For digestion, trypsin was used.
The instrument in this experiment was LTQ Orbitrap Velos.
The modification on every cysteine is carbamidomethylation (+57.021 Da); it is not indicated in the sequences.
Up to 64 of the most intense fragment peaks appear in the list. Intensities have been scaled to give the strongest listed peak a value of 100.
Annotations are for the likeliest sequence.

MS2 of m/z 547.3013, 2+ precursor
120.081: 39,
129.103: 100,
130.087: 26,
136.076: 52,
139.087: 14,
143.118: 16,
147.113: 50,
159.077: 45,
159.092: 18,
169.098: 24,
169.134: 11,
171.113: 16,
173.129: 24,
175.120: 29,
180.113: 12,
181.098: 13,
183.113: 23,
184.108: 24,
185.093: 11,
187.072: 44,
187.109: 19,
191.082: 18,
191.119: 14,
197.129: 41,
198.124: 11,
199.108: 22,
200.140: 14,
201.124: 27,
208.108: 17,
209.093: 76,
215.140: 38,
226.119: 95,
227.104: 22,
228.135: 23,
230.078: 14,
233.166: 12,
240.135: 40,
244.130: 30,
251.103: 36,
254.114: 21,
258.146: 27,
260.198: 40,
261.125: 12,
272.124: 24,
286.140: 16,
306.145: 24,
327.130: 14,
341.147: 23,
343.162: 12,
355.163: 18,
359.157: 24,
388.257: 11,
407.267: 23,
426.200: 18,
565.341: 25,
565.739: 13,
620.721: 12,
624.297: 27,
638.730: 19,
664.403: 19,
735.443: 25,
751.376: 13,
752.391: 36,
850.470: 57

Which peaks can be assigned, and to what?
147.113: y(1) +K
260.198: y(2) +L
407.267: y(3) +F
565.341: y(5) +SA
664.403: y(6) +V
735.443: y(7) +A
850.470: y(8) +D
244.130: b(2) +DK
359.157: b(3) +D
129.103: y(1)-H2O
130.087: y(1)-NH3
226.119: b(2)-H2O
227.104: b(2)-NH3
341.147: b(3)-H2O
240.135: int(AVS-H2O)
258.146: int(AVS)
286.140: int(DAV)
306.145: int(SAF)
120.081: Imm-F

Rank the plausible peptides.
DKDAVSAFLK
Assignment confidence: 99%

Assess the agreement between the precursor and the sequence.
The deviation from the calculated m/z of 547.2980 is +6.0 ppm.

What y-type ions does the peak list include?
y1, y2, y3, y5, y6, y7 and y8.

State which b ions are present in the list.
b2 and b3.

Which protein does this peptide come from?
Aminopeptidase (MGAL_10B019629, A0A8B6D196), residues 926 to 935.